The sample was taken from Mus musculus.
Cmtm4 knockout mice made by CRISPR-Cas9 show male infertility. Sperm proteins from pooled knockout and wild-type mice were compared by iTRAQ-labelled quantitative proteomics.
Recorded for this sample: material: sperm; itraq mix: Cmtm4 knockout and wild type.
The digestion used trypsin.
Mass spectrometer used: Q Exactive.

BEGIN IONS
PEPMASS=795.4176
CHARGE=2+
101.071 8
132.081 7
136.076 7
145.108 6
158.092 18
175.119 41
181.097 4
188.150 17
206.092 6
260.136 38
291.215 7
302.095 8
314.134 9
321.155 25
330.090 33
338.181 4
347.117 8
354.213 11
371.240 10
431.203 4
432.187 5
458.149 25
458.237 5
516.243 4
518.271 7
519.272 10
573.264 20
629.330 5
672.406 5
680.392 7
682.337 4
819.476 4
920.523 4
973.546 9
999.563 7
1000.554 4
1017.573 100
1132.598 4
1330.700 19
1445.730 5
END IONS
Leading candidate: (+144.10)-DPTDPTFTSLPVR (0.99)
Chemical formula: C68[13C]3H112N17[15N]O23
Calculated mass: 1588.8219 Da
Bond coverage: 8 of 12
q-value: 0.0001
Source protein: Embigin (Emb, P21995)
Protein positions: 34-46
Species: Mus musculus
Cleavage: one end was not made by the enzyme
Assignments: tag ion = 145.108 | y1-NH3 = 158.092 | y1 = 175.119 | b1 = 260.136 | int PTD = 314.134 | y3-NH3 = 354.213 | y3 = 371.240 | b3 = 458.237 | b4 = 573.264 | y6 = 672.406 | y7 = 819.476 | y8 = 920.523 | y9-H2O = 999.563 | y9-NH3 = 1000.554 | y9 = 1017.573 | y10 = 1132.598 | y12 = 1330.700